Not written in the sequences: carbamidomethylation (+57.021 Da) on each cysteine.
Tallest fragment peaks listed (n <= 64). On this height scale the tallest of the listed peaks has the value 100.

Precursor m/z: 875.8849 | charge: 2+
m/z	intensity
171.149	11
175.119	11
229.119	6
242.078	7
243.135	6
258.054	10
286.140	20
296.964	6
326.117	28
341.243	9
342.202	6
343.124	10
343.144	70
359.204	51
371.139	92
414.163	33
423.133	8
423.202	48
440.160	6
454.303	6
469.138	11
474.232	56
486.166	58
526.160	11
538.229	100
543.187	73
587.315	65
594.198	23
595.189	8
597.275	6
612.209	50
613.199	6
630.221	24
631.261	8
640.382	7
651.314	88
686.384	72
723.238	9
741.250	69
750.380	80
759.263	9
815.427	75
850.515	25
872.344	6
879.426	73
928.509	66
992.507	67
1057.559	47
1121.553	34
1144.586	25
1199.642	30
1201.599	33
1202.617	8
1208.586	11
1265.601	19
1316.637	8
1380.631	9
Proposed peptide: CN[Ammonia-loss]LDGSELEVIDTM[Oxidation]R
Confidence: 0.75
Annotated peaks: y(1) (175.12) | internal LD (229.12) | internal EL (243.14) | b(2) (258.05) | internal LDG (286.14) | internal LEV (342.20) | a(3) (343.14) | y(3)-CH4SO (359.20) | b(3) (371.14) | y(3) (423.20) | b(4)-NH3 (469.14) | y(4)-CH4SO (474.23) | b(4) (486.17) | b(5)-NH3 (526.16) | y(4) (538.23) | b(5) (543.19) | y(5)-CH4SO (587.32) | b(6)-H2O (612.21) | b(6)-NH3 (613.20) | b(6) (630.22) | y(5) (651.31) | y(6)-CH4SO (686.38) | b(7)-H2O (741.25) | y(6) (750.38) | b(7) (759.26) | y(7)-CH4SO (815.43) | b(8) (872.34) | y(7) (879.43) | y(8)-CH4SO (928.51) | y(8) (992.51) | y(9)-CH4SO (1057.56) | y(9) (1121.55) | y(10)-CH4SO (1144.59) | y(11)-CH4SO (1201.60) | y(10) (1208.59) | y(11) (1265.60) | y(12)-CH4SO (1316.64) | y(12) (1380.63)

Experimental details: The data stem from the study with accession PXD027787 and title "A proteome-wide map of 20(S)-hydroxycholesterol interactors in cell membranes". Origin (species): Mus musculus. Sample conditions: strain: NIH3T3; material: cell lysate; extract: biotinylated 20(S)-hydroxycholesterol probe pulldown. Digestion protease: trypsin. Frag. method: HCD.